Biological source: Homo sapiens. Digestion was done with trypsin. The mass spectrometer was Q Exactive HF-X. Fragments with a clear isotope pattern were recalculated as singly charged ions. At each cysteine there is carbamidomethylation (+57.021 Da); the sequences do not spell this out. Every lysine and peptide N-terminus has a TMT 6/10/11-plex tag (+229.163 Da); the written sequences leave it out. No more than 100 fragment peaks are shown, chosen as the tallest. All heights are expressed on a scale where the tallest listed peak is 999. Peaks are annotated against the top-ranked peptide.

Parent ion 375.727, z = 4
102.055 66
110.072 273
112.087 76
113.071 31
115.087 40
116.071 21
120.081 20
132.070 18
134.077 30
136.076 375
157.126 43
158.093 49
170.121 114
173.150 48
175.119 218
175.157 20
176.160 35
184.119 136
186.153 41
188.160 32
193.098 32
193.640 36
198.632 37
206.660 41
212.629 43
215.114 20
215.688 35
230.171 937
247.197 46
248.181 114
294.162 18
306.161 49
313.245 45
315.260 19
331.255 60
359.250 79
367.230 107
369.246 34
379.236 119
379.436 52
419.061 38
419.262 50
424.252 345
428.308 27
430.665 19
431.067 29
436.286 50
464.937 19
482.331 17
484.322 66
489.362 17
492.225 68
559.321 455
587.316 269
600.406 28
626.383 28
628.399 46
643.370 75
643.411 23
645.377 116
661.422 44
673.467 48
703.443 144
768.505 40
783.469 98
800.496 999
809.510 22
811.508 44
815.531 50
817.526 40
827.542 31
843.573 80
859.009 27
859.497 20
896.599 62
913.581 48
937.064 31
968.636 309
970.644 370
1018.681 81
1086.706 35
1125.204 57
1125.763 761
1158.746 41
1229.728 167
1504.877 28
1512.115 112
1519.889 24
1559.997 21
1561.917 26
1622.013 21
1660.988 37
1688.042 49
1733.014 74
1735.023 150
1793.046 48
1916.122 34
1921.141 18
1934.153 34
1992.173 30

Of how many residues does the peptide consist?
It has 9 residues.

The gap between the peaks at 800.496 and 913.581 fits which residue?
With a residue mass of 113.084, leucine or isoleucine (L/I) matches the gap of 113.085.

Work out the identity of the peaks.
175.119 [y1+], 703.443 [y4+], 800.496 [y5+], 913.581 [y6+], 367.230 [b1+], 184.119 [b1++], 424.252 [b2+], 212.629 [b2++], 587.316 [b3+], 294.162 [b3++], 158.093 [y1-NH3+], 783.469 [y5-NH3+], 559.321 [a3+], 626.383 [internal-PGKN], 110.072 [Imm-H], 112.087 [Imm-R-NH3], 136.076 [Imm-Y], 230.171 [cleaved tag]

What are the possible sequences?
HGYIPGKNR
Confidence: 99%

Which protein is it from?
Coronin-1C (CORO1C, Q9ULV4), residues 392 to 400.